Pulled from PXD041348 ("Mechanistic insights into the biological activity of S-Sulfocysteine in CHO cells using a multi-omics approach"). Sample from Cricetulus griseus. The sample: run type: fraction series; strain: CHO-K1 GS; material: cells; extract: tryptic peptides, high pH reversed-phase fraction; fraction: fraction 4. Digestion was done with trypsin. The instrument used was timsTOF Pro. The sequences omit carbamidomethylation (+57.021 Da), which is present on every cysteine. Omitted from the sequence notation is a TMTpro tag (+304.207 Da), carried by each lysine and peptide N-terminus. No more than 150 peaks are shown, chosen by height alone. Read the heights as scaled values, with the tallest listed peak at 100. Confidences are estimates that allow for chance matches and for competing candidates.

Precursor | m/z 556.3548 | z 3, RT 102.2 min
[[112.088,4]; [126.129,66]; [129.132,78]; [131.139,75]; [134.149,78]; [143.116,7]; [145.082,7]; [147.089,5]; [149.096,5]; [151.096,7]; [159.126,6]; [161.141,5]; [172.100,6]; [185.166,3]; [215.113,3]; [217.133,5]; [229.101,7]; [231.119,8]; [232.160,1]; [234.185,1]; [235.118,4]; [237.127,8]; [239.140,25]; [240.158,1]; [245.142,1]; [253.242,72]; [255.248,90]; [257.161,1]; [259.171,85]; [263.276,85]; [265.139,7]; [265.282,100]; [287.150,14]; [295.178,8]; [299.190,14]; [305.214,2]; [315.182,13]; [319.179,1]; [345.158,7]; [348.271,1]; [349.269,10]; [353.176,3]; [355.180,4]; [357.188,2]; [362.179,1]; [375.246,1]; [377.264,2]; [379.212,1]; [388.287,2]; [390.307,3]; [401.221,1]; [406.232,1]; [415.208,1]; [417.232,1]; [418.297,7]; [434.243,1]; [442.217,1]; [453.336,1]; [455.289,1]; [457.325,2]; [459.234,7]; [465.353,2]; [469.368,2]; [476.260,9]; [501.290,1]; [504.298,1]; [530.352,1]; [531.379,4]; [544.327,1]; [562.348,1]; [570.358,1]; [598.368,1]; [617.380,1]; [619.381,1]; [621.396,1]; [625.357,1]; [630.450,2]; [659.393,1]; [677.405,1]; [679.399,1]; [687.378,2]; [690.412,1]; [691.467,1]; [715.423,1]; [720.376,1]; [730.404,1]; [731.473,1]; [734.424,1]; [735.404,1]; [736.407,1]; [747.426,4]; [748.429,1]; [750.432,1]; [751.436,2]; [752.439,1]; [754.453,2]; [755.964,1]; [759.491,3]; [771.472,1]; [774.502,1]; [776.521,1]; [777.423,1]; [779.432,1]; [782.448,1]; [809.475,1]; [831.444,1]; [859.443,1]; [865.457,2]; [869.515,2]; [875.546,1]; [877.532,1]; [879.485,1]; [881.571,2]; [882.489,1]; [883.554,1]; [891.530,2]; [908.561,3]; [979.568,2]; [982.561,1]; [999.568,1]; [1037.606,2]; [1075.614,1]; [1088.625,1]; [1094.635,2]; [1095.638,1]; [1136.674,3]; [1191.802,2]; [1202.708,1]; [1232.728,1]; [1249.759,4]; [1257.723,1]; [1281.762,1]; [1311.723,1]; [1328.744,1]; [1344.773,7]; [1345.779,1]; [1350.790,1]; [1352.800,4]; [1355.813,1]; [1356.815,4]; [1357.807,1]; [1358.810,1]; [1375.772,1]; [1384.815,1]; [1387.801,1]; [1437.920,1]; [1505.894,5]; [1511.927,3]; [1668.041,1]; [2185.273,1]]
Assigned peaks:
m/z 134.149: reporter
m/z 129.132: reporter
m/z 131.139: reporter
m/z 126.129: reporter
m/z 476.260: y(4)
m/z 418.297: b(1)
m/z 459.234: y(4)-NH3
m/z 531.379: b(2)
m/z 112.088: imm R-NH3
m/z 1249.759: y(8)
m/z 908.561: y(5)
m/z 1136.674: y(7)
m/z 215.113: y(2)-NH3
m/z 759.491: b(4)
m/z 390.307: a(1)
m/z 305.214: tag ion
m/z 1037.606: y(6)
m/z 891.530: y(5)-NH3
m/z 630.450: b(3)
m/z 1191.802: b(5)
m/z 1232.728: y(8)-NH3
m/z 379.212: y(3)
m/z 362.179: y(3)-NH3
Candidate: IIVEKPFGR
P(correct): 90%
Next best: none close
Calculated monoisotopic mass: 1666.0427 Da; Error: -0.1 ppm; Measured neutral mass: 1666.043 Da; Order not shown by the fragments: F7-R9